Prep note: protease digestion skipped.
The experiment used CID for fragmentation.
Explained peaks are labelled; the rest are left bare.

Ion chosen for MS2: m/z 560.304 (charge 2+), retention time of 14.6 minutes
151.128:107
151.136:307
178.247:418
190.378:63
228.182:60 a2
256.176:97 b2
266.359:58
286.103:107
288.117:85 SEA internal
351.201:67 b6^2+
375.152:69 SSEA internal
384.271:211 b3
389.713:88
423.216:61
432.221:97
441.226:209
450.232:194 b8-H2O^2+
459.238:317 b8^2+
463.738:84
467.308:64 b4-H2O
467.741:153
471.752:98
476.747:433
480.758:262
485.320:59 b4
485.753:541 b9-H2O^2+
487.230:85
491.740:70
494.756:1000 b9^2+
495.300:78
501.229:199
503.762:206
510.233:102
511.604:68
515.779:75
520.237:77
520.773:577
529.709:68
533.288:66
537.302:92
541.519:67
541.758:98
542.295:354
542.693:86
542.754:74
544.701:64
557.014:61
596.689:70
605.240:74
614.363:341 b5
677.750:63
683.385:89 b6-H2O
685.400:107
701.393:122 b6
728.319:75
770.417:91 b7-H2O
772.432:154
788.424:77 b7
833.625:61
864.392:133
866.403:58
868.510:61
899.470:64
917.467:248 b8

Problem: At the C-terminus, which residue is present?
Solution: It is leucine or isoleucine (L/I).

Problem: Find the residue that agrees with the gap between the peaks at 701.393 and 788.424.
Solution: The step is 87.031; serine (S) has residue mass 87.032 and matches it.

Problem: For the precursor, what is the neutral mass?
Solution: Taking the proton mass 1.00728 off the m/z and then multiplying by 2 gives 1118.593 Da.

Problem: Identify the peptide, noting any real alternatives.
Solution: RVKTESSEAL
Estimated confidence: 0.99

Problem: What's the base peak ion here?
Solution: The annotation at m/z 494.756 is b9^2+, which stands for the first 9 residues (RVKTESSEA), charge 2+.

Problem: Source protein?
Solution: Microtubule-associated protein 1A (MAP1A, P78559), residues 379 to 388.

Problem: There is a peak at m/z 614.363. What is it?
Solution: The signal at m/z 614.363 corresponds to b5, namely the first 5 residues (RVKTE), charge 1+.